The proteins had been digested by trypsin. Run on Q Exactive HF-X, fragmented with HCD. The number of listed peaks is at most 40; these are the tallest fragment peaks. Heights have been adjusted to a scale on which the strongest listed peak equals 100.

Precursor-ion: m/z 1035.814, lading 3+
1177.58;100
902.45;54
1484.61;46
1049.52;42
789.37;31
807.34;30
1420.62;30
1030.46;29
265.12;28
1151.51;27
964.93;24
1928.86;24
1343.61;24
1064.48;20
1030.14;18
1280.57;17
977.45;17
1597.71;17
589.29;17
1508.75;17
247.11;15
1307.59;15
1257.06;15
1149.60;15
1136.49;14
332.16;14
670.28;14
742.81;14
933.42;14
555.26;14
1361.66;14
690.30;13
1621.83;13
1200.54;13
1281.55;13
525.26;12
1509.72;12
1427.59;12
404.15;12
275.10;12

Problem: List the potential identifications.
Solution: FRC(cam)PEVLFQPSFIGM(ox)ESSGIHDC(cam)TFK
Confidence: 99%

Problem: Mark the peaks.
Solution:
ion	m/z
y4	555.26
y5	670.28
y6	807.34
y8	977.45
y9	1064.48
y10	1151.51
y11	1280.57
y12	1427.59
y13	1484.61
y13(2+)	742.81
y14	1597.71
y17	1928.86
y17(2+)	964.93
b5	690.30
b6	789.37
b7	902.45
b8	1049.52
b8(2+)	525.26
b9	1177.58
b9(2+)	589.29
b11	1361.66
b12	1508.75
b13	1621.83
y13-CH4SO	1420.62
parent-NH3(3+)	1030.14
int(PSF)	332.16

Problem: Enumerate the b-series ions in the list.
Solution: b5, b6, b7, b8, b9, b11, b12 and b13.